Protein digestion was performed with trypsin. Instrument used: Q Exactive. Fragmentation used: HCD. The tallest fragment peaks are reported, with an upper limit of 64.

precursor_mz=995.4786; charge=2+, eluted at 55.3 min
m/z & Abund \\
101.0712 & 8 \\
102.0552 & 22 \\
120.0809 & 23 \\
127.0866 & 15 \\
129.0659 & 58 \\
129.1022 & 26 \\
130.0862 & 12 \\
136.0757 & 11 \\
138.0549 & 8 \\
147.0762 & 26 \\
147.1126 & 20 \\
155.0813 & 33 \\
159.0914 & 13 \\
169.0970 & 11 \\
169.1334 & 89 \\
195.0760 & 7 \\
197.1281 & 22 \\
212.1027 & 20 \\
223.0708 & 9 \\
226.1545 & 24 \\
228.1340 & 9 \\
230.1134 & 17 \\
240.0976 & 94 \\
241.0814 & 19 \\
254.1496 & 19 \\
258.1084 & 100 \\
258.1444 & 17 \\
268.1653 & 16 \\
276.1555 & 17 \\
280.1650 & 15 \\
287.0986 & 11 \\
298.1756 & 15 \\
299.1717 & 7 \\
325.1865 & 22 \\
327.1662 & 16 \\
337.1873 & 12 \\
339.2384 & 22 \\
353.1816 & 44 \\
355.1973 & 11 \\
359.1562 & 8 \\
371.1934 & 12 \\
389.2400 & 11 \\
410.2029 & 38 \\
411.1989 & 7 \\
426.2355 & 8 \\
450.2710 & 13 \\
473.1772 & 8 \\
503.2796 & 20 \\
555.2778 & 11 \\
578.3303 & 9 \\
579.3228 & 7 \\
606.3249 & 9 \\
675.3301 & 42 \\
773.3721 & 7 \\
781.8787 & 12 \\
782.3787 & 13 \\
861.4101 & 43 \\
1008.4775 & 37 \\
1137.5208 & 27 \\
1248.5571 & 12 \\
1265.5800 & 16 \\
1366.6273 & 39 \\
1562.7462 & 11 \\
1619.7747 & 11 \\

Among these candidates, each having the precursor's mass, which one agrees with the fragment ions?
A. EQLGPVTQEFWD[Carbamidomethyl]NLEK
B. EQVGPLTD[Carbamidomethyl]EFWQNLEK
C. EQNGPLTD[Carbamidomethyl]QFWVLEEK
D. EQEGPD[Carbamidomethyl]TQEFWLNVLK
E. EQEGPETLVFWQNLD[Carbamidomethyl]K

Pick A, EQLGPVTQEFWD[Carbamidomethyl]NLEK.

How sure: 0.90
Peak labels: 147.1126 (y1) | 276.1555 (y2) | 389.2400 (y3) | 503.2796 (y4) | 675.3301 (y5) | 861.4101 (y6) | 1008.4775 (y7) | 1137.5208 (y8) | 1265.5800 (y9) | 1366.6273 (y10) | 1562.7462 (y12) | 781.8787 (y12++) | 1619.7747 (y13) | 258.1084 (b2) | 371.1934 (b3) | 129.1022 (y1-H2O) | 130.0862 (y1-NH3) | 258.1444 (y2-H2O) | 1248.5571 (y9-NH3) | 773.3721 (y12-NH3++) | 240.0976 (b2-H2O) | 241.0814 (b2-NH3) | 353.1816 (b3-H2O) | 410.2029 (b4-H2O) | 606.3249 (b6-H2O) | 102.0552 (a1) | 230.1134 (a2) | 127.0866 (int(GP-CO)) | 155.0813 (int(GP)) | 169.1334 (int(PV-CO)) | 197.1281 (int(PV)) | 228.1340 (int(NL)) | 254.1496 (int(GPV)) | 268.1653 (int(LGP)) | 280.1650 (int(PVT-H2O)) | 287.0986 (int(D[Carbamidomethyl]N)) | 298.1756 (int(PVT)) | 299.1717 (int(QLG)) | 355.1973 (int(GPVT)) | 359.1562 (int(TQE)) | 426.2355 (int(PVTQ)) | 473.1772 (int(WD[Carbamidomethyl]N)) | 555.2778 (int(PVTQE)) | 101.0712 (immonium Q) | 120.0809 (immonium F) | 159.0914 (immonium W) | 782.3787 (y12++ 13C)